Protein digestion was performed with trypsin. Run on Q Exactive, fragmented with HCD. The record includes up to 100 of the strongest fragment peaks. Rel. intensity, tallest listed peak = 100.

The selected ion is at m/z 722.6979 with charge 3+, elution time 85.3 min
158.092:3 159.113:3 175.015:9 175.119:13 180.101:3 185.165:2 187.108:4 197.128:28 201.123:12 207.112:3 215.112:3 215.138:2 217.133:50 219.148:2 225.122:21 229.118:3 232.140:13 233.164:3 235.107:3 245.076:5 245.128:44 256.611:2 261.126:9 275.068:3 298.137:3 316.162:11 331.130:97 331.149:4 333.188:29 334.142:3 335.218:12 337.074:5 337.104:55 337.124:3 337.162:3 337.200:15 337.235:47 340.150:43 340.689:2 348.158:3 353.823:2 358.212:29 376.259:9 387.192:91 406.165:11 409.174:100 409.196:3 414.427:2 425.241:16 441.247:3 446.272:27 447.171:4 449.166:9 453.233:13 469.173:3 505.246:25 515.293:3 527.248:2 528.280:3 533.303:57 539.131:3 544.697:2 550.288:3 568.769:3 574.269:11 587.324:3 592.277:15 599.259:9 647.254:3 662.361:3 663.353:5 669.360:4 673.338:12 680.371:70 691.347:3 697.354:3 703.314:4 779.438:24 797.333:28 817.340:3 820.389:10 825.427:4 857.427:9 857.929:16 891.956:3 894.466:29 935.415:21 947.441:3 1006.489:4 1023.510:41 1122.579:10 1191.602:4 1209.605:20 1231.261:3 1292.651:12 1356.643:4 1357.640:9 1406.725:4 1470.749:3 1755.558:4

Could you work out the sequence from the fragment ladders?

From precursor m/z 722.6979 and charge 3+, the neutral mass comes to 2165.072 Da.

y series, reading in from the C-terminus, initial value water plus a proton (19.018):
y1 175.119: +156.101 = R
y2 232.140: +57.021 = G
y3 333.188: +101.048 = T
y4 446.272: +113.084 = L/I
y5 533.303: +87.031 = S
y6 680.371: +147.068 = F
y7 779.438: +99.067 = V
y8 894.466: +115.028 = D
y9 1023.510: +129.044 = E
y10 1122.579: +99.069 = V
y11 1209.605: +87.026 = S
y12 1356.643: +147.038 = M(+15.99)
Between the last y ion and the whole peptide (MH+): 809.44 = an unread stretch

For the b series, read from the N-terminus and start from a proton (1.007):
b? 225.122: +224.115 = an unread stretch
b? 340.150: +115.028 = D
b? 453.233: +113.083 = L/I
b? 550.288: +97.055 = P
b? 697.354: +147.066 = F

b 697.354 plus y 1356.643 differs from the neutral mass plus two protons by 113.09 = L/I

Putting the steps together: [224.115]DLPFLM(+15.99)SVEDVFSLTGR. This is not a full sequence. Mass does not tell L from I, so L stands for either.

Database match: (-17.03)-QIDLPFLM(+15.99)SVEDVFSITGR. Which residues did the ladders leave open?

224.115: (-17.03)-QI, 224.116 by calculation
Calculated mass 2165.071 Da; observed 2165.072 Da.

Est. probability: 0.99
Fragment annotation:
158.09  y1-NH3+
175.12  y1+
197.13  a2+
207.11  b2-H2O+
215.11  y2-NH3+
225.12  b2+
232.14  y2+
316.16  y3-NH3+
333.19  y3+
334.14  int. M(+15.99)SV
340.15  b3+
340.69  y6++
348.16  int. LM(+15.99)S
358.21  int. LPF
425.24  a4+
446.27  y4+
453.23  b4+
505.25  int. PFLM(+15.99)
515.29  y5-H2O+
533.30  y5+
550.29  b5+
592.28  int. PFLM(+15.99)S
662.36  y6-H2O+
669.36  a6+
680.37  y6+
691.35  int. PFLM(+15.99)SV
697.35  b6+
779.44  y7+
825.43  y15-CH4SO++
857.43  y15++
857.93  y15++ isotope
894.47  y8+
1006.49  y9-NH3+
1023.51  y9+
1122.58  y10+
1191.60  y11-H2O+
1209.61  y11+
1292.65  y12-CH4SO+
1356.64  y12+